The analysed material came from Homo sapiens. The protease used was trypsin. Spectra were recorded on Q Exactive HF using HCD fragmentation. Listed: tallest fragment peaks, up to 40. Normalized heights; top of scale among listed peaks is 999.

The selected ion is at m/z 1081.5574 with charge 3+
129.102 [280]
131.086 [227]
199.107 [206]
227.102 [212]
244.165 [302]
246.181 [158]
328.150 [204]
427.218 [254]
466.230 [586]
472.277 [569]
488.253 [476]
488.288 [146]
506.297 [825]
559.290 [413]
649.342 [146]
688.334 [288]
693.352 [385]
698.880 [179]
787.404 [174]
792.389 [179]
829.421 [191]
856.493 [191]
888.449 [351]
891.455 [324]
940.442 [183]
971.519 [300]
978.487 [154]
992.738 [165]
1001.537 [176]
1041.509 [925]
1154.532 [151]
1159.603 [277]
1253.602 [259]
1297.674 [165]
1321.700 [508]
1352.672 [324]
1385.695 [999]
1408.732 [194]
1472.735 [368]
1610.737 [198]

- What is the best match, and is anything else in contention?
  KYTLPPGVDPTQVSSSLSPEGTLTVEAPM[Oxidation]PK
Match probability: 99%

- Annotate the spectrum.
  y1-H2O = 129.102 | int PT = 199.107 | int PE = 227.102 | y2 = 244.165 | int LSPE = 427.218 | int PPGVD = 466.230 | y4 = 488.253 | b4-H2O = 488.288 | b4 = 506.297 | y5 = 559.290 | b12++ = 649.342 | y6 = 688.334 | y13++ = 693.352 | b13++ = 698.880 | y7 = 787.404 | b16++ = 829.421 | b8 = 856.493 | y8 = 888.449 | b9 = 971.519 | y9 = 1001.537 | y11 = 1159.603 | b12 = 1297.674 | y13-CH4SO = 1321.700 | y13 = 1385.695 | y14-CH4SO = 1408.732 | y14 = 1472.735

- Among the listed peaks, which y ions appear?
  y2, y4, y5, y6, y7, y8, y9, y11, y13 and y14.

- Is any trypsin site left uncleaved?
  The peptide has 1, after K1.

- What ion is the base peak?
  The peak at m/z 1385.695 belongs to y13, i.e. the last 13 residues (PEGTLTVEAPMPK), charge 1+.